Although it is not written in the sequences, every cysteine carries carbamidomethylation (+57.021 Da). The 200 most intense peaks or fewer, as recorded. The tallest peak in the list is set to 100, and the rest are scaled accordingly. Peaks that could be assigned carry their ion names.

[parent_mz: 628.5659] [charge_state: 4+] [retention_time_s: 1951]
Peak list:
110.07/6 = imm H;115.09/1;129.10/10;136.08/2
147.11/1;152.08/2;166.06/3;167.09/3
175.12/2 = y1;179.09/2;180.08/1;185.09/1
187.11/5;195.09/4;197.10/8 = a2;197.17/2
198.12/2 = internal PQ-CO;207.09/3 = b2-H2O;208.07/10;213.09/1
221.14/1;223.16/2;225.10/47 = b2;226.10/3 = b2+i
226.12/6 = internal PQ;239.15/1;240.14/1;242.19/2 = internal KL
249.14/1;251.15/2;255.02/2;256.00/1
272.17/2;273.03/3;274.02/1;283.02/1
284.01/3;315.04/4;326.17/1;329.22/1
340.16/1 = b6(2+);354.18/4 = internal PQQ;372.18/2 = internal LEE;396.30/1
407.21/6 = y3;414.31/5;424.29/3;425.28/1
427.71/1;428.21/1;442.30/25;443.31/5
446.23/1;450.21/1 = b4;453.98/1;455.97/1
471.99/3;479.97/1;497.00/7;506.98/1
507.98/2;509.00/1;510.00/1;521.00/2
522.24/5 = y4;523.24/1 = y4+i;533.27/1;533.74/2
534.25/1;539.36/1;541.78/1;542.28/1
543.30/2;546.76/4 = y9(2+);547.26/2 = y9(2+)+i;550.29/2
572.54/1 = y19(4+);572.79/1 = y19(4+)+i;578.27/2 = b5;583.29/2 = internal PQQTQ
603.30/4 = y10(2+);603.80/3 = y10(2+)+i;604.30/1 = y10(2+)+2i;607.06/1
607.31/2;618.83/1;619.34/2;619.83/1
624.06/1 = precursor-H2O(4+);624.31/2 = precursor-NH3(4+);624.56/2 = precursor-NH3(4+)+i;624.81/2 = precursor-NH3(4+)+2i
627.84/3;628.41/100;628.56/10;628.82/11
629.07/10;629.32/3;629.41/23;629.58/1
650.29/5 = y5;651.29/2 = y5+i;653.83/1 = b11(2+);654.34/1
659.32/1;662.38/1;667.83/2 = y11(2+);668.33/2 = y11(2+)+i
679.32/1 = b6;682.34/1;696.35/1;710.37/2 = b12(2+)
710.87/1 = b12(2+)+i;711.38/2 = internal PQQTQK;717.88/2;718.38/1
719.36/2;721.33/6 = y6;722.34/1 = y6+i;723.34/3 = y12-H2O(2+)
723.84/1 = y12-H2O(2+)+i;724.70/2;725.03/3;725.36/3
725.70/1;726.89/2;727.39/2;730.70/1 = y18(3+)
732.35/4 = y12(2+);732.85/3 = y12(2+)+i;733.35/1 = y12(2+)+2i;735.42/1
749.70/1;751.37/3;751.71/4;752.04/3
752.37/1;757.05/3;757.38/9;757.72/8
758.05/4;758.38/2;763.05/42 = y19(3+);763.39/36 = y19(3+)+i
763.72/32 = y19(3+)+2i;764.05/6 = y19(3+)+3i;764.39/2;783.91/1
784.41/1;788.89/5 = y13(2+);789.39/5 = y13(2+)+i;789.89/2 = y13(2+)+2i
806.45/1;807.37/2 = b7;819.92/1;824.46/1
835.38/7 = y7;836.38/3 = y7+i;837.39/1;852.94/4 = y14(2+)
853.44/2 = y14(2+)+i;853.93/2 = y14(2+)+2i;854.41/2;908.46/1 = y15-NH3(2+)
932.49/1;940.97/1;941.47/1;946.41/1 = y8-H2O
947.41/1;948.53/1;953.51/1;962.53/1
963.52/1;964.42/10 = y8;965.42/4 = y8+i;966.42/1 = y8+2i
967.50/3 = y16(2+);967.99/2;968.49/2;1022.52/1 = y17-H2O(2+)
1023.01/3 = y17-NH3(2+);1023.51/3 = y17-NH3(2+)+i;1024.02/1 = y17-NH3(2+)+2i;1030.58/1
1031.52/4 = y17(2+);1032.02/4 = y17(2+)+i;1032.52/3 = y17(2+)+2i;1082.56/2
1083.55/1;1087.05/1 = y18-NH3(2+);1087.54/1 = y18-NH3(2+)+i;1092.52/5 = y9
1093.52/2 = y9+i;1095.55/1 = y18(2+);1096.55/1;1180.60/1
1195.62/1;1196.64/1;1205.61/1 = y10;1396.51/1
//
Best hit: SHPQQTQKLEEIKENAQDTMR
How sure: 99%
Molecular formula: C103H171N33O38S
Mass error: +6.4 ppm
Bonds covered: 18 of 20
Source protein: Torsin-1A-interacting protein 2 (TOR1AIP2, Q8NFQ8)
Precursor neutral mass: 2510.234 Da

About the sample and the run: The analysed material came from Homo sapiens. Fragmentation by HCD.